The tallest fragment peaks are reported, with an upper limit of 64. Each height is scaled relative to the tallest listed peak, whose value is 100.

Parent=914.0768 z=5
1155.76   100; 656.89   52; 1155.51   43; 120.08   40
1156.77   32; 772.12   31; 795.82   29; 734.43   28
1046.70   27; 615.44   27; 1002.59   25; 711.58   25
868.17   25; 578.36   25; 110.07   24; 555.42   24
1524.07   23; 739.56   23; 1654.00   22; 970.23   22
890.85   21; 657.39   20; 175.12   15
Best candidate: [TMT6plex]-VLLALFC[Carbamidomethyl]HEPC[Carbamidomethyl]RPLHQLATDSTFSMEQPGGTLDLTLIR (0.90)
Modified residues: a TMT 6/10/11-plex tag on the N-terminus, carbamidomethylation on C7 and carbamidomethylation on C11; Calculated mass: 4565.3436 Da; Precursor mass error: +0.9 ppm; Matched intensity: 62%; Bonds covered: 8 of 37; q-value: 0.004; Taxon: Mus musculus; Precursor neutral mass: 4565.348 Da
Labelled peaks: 110.07: immonium H; 120.08: immonium F; 175.12: y1; 555.42: b3; 578.36: y11^2; 615.44: y5; 656.89: b9^2; 711.58: a5; 739.56: b5; 868.17: b20^3; 1046.70: b7; 1155.76: y11; 1156.77: y11 isotope

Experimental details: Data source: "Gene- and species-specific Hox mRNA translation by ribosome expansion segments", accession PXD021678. The sample was taken from Mus musculus. Conditions of this sample: strain: FVB; material: embryo lysate; time: embryonic day 11.5; extract: 4xS1m aptamer RNA pulldown, RNase A eluate. The proteins underwent trypsin digestion. Acquisition details: instrument LTQ Orbitrap Elite, fragmentation HCD. Low-resolution MS/MS; allow 0.5 m/z on fragment masses.